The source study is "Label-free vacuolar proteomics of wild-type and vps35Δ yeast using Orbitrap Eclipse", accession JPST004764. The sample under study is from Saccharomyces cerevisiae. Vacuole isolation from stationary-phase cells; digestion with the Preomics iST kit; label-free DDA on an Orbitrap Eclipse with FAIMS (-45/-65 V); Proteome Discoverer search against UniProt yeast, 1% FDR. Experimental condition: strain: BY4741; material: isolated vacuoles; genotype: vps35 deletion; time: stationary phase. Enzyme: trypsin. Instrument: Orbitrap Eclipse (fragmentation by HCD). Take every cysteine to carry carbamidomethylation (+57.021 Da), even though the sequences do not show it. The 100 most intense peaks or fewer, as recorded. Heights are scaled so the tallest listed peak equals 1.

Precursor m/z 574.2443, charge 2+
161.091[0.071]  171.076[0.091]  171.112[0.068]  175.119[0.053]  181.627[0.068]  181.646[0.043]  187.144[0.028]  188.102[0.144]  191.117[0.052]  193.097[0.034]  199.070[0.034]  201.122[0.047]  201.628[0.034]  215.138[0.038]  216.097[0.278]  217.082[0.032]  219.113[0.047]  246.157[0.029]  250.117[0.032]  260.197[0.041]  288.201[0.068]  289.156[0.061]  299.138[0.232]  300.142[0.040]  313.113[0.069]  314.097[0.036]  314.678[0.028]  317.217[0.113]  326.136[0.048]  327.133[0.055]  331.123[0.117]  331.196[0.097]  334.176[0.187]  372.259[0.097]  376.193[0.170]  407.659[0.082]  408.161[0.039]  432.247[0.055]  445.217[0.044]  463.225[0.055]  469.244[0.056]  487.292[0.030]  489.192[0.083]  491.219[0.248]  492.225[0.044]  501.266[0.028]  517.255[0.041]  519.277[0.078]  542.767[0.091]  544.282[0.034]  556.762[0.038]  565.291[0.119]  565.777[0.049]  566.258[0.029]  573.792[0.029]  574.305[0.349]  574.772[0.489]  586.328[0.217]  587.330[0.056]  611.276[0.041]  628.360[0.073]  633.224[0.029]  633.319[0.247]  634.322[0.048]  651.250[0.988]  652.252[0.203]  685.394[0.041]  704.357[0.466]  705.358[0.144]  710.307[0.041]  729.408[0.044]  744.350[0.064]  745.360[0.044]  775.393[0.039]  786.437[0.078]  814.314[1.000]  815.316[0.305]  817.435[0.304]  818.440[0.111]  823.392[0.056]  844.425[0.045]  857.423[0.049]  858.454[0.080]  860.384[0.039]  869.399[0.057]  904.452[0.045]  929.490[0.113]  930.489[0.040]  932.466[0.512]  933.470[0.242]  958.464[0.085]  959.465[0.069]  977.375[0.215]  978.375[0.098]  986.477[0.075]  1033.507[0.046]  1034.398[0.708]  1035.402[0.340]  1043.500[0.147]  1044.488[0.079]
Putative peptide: LGYYCDSNR (firm)
Mods: only the fixed ones
Chemical formula: C48H70N14O17S
Error: -2.1 ppm
Share of listed intensity explained: 39%
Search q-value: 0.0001
Protein: SEH-associated protein 4 (SEA4, P38164)
Position in protein: 331-339
Order not fixed by the main ion series: S7-N8
Fragment ions:
171.112 b2
175.119 y1
334.176 b3
376.193 y3
407.659 y6++
408.161 y6++ isotope
489.192 y7++
491.219 y4
492.225 y4 isotope
651.250 y5
652.252 y5 isotope
814.314 y6
815.316 y6 isotope
977.375 y7
978.375 y7 isotope
1034.398 y8
1035.402 y8 isotope